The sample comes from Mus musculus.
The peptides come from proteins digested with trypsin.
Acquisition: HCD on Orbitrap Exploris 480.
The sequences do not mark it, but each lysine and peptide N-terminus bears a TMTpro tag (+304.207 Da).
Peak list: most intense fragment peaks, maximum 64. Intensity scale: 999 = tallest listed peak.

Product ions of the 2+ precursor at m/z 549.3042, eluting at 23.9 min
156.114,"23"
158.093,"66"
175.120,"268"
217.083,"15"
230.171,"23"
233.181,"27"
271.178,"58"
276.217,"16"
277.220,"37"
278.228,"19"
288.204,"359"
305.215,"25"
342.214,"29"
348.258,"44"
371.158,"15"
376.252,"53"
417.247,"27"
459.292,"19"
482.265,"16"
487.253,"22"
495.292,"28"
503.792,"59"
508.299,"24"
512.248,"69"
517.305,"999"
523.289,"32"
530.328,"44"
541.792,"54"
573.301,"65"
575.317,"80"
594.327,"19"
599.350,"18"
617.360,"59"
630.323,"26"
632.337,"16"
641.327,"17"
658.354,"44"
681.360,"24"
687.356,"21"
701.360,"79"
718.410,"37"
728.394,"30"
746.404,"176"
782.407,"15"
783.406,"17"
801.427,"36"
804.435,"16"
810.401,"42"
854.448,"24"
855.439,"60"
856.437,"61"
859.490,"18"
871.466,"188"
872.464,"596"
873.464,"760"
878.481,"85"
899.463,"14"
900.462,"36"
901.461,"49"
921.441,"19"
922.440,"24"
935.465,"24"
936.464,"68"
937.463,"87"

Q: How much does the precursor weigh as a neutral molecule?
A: Applying (m/z − 1.00728) × 2 yields 1096.594 Da.

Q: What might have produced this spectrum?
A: AM[Oxidation]ASELR (99%)

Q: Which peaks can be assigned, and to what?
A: 175.120 -> y1; 288.204 -> y2; 417.247 -> y3; 575.317 -> y5; 376.252 -> b1; 523.289 -> b2; 594.327 -> b3; 681.360 -> b4; 810.401 -> b5; 158.093 -> y1-NH3; 271.178 -> y2-NH3; 487.253 -> y4-NH3; 658.354 -> y6-CH4SO; 459.292 -> b2-CH4SO; 530.328 -> b3-CH4SO; 617.360 -> b4-CH4SO; 746.404 -> b5-CH4SO; 859.490 -> b6-CH4SO; 348.258 -> a1; 495.292 -> a2; 782.407 -> a5; 517.305 -> prec-CH4SO^2; 305.215 -> intact tag

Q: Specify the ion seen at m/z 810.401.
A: Peak m/z 810.401 -> b5: the first 5 residues (AMASE), charge 1+.